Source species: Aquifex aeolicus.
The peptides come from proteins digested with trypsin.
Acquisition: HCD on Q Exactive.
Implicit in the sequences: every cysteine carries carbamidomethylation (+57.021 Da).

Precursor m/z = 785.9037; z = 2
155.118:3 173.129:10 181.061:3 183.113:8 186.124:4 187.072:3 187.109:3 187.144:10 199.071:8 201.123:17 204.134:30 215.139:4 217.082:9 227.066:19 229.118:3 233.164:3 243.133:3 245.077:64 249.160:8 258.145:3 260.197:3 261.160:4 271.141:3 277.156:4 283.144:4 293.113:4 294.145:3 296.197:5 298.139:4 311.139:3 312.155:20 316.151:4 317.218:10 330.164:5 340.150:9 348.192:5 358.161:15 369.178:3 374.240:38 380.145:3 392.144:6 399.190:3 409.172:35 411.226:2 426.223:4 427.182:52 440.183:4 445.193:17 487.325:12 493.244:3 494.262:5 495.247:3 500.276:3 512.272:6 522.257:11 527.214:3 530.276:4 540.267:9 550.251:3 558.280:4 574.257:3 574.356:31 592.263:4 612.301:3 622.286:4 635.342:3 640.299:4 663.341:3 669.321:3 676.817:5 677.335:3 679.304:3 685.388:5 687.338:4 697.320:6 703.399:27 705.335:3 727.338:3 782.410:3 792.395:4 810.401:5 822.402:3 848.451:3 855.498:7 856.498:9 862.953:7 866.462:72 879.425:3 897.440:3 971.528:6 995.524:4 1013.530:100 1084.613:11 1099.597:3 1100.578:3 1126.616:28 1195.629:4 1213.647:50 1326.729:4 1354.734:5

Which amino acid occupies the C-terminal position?
The residue is lysine (K).

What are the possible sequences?
EDISLFYESLGIGK
Confidence: 99%

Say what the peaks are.
y9 at 1013.530 | y8 at 866.462 | b2 at 245.077 | b4-H2O at 427.182 | y11 at 1213.647 | y4 at 374.240 | y6 at 574.356 | y2 at 204.134 | y10 at 1126.616 | y7 at 703.399 | b2-H2O at 227.066 | b4 at 445.193 | int. IS at 201.123 | b3 at 358.161 | y5 at 487.325 | y3 at 317.218 | int. IS-CO at 173.129 | a2 at 217.082 | b5-H2O at 540.267 | b3-H2O at 340.150 | int. IS-H2O at 183.113 | a3 at 330.164 | int. SLF at 348.192 | y7-H2O at 685.388 | y12 at 1326.729 | y2-H2O at 186.124 | int. YE at 293.113 | int. DIS at 316.151 | b5 at 558.280 | int. LF at 261.160 | int. DIS-H2O at 298.139 | y9-H2O at 995.524 | int. FY-CO at 283.144 | y11-H2O at 1195.629 | b6-H2O at 687.338 | int. FYE at 440.183 | int. FY at 311.139 | int. SLG at 258.145 | y8-H2O at 848.451 | int. LF-CO at 233.164 | int. DI at 229.118 | int. YES at 380.145 | y2-NH3 at 187.109 | int. FYES at 527.214

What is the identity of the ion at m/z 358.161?
m/z 358.161 is b3: the first 3 residues (EDI), charge 1+.

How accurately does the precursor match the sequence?
Calculated m/z 785.9036 implies an error of +0.1 ppm.

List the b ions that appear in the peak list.
b2, b3, b4 and b5.

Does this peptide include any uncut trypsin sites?
There are none.